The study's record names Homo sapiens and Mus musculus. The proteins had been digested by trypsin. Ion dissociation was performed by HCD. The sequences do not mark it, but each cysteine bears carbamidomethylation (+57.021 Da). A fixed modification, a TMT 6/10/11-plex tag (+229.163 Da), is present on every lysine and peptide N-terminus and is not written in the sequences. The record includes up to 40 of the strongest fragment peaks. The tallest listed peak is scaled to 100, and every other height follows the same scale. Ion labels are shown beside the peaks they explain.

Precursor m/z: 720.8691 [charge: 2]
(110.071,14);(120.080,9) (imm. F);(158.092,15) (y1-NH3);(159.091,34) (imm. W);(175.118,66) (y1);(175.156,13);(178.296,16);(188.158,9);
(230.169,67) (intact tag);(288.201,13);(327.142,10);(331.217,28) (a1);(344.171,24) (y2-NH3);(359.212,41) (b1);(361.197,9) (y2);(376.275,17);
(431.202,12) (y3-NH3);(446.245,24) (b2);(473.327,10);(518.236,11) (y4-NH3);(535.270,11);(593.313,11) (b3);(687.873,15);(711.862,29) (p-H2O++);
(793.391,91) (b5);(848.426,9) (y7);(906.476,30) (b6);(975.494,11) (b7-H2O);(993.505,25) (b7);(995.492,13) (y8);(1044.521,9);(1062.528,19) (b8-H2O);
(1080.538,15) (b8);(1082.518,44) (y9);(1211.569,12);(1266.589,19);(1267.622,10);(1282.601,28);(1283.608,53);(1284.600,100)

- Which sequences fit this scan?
  ESFEAISSWR (prob. 99%)

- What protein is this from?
  Ras-related protein Rab-23 (Rab23, P35288, Mus musculus), residues 95 to 104.

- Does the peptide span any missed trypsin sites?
  None were missed.

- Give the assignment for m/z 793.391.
  m/z 793.391 is identified as b5, representing the first 5 residues (ESFEA), charge 1+.

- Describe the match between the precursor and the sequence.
  By calculation the m/z is 720.8697, which means an error of -0.8 ppm.